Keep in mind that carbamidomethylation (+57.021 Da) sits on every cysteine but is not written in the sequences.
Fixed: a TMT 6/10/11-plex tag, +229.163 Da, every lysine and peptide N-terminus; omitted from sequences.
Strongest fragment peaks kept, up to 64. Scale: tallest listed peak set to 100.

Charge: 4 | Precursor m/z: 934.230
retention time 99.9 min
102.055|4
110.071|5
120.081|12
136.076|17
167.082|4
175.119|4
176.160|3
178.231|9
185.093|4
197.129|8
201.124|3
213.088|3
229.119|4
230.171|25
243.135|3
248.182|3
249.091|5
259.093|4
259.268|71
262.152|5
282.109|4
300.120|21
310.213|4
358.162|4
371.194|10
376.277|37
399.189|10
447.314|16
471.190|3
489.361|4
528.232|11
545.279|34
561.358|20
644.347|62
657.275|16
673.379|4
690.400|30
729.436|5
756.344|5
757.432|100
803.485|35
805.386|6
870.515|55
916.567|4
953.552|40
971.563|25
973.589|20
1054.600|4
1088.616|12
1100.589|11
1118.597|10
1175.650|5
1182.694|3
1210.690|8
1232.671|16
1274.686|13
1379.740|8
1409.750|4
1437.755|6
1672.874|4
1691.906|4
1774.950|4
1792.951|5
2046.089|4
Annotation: y1 (376.277), y2 (447.314), y3 (561.358), y4 (690.400), y5 (803.485), y6 (916.567), y7 (973.589), b3 (545.279), b4 (644.347), b5 (757.432), b6 (870.515), b7 (971.563), b8 (1118.597), b10 (1274.686), b11 (1437.755), y4-NH3 (673.379), b7-H2O (953.552), b8-CH4SO (1054.600), b8-H2O (1100.589), b10-CH4SO (1210.690), b14-CH4SO (1672.874), a5 (729.436), a11 (1409.750), int. PS-H2O (167.082), int. PS (185.093), int. VE-CO (201.124), int. VE (229.119), int. IE (243.135), int. TM[Oxidation] (249.091), int. EE (259.093), int. PSD-H2O (282.109), int. PSD (300.120), int. VEE (358.162), int. PSDV (399.189), int. PSDVE (528.232), int. PSDVEE (657.275), imm. E (102.055), imm. F (120.081), imm. Y (136.076), whole tag (230.171)
Possible sequences:
1) EADVIITM[Oxidation]VGYPSDVEEVYFGSNGIIENAK (0.99)
Modified residues: oxidation on M8 | Molecular formula: C161[13C]8H263N35[15N]2O55S | Intensity explained: 77% | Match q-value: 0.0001 | Protein's organism: Bacillus subtilis | Measured neutral mass: 3732.891 Da | Order not shown by the fragments: E1-D3, V9-G10, P12-N23

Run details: Organism: Bacillus subtilis PY79. Sample details: strain: PY79; material: mature spores; extract: high pH reversed-phase peptide fraction; fraction: 3. Proteins were proteolysed with trypsin. Recorded on Orbitrap Fusion.